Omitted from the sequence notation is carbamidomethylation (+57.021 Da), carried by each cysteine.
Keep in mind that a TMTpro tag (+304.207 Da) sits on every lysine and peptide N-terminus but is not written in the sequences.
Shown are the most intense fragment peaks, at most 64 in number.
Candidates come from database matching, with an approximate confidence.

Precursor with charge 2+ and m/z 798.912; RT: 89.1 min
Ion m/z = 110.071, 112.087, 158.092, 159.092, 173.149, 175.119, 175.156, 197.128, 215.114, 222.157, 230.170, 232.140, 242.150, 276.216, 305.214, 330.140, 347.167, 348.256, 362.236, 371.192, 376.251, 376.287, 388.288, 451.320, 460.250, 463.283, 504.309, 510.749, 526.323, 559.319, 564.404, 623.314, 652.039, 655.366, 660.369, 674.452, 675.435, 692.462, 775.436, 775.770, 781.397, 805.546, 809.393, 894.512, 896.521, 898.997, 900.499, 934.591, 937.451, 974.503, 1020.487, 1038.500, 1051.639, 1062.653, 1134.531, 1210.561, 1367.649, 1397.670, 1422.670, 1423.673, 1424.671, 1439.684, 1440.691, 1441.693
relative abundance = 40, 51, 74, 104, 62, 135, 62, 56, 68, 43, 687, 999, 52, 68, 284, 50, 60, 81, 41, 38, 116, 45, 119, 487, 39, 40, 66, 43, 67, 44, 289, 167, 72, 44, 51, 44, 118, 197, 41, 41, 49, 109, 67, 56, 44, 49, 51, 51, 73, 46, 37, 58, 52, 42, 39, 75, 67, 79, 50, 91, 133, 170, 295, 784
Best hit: GTCWQTVIDGR
Assignment confidence: 0.99
Modifications: only the fixed ones
Bond coverage: 10 of 10
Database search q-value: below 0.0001
From protein: Fibrillin-1 (FBN1, P35555)
Location: 851-861
Protein's organism: Homo sapiens
Measured neutral mass: 1595.809 Da
Fragment matches: y1 = 175.119 | y2 = 232.140 | y3 = 347.167 | y4 = 460.250 | y5 = 559.319 | y6 = 660.369 | y8 = 974.503 | y9 = 1134.531 | b1 = 362.236 | b2 = 463.283 | b3 = 623.314 | b4 = 809.393 | b5 = 937.451 | b6 = 1038.500 | y1-NH3 = 158.092 | y2-NH3 = 215.114 | y3-NH3 = 330.140 | b6-H2O = 1020.487 | a4 = 781.397 | imm R-NH3 = 112.087 | imm W = 159.092 | cleaved tag = 305.214
Likely co-fragmented peptide: AQKDEEKM[Oxidation]EIQEIQLK, 4+, precursor 798.96. Ions: y1 = 451.320 | b2 = 504.309 | y2 = 564.404 | y3 = 692.462 | y4 = 805.546 | y5 = 934.591 | b4 = 1051.639 | y6 = 1062.653

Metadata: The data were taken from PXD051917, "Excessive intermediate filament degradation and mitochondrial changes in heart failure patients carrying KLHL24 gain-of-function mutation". The sample is from Homo sapiens. The peptides come from proteins digested with trypsin. Fragmentation by HCD; spectra measured on Orbitrap Exploris 480.